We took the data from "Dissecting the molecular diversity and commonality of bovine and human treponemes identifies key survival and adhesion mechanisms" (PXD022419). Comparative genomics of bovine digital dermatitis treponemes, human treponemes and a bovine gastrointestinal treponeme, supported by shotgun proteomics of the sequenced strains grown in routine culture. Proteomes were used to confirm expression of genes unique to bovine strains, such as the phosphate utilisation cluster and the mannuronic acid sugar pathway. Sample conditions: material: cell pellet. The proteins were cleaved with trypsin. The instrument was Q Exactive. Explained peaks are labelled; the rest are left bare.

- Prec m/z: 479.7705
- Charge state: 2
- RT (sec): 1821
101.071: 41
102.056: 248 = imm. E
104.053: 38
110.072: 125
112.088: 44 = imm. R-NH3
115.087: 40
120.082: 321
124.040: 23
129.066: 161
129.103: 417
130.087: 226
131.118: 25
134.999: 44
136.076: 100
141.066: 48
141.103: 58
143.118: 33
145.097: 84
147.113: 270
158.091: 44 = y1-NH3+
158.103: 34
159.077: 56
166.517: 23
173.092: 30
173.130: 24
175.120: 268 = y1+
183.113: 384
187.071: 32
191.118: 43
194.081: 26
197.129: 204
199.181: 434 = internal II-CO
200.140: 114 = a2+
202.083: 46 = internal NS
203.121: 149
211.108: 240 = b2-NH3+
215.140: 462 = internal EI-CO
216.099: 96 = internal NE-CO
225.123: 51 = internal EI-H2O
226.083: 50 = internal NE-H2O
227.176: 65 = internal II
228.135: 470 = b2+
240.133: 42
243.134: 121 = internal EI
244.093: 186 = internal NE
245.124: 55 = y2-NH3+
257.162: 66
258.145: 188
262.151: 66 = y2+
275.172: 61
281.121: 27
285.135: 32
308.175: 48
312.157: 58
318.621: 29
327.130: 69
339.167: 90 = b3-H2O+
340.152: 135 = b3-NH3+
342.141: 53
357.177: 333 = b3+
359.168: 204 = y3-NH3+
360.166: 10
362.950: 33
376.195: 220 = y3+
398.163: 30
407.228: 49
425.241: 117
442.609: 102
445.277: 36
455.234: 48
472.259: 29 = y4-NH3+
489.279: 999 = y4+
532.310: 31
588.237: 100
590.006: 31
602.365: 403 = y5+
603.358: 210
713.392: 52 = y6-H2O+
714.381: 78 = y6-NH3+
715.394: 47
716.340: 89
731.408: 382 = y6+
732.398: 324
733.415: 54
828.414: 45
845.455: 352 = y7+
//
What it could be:
1. LNEIINSR (0.99)
Mods: none
Formula: C40H71N13O14
Calculated mass: 957.5243 Da
Explained intensity: 55%
Cleavages seen: 7 of 7
Protein match: ATP-binding cassette domain-containing protein (FUT82_12465, A0AAE6M8A9)
Protein positions: 112-119
Residues the ladder does not order: none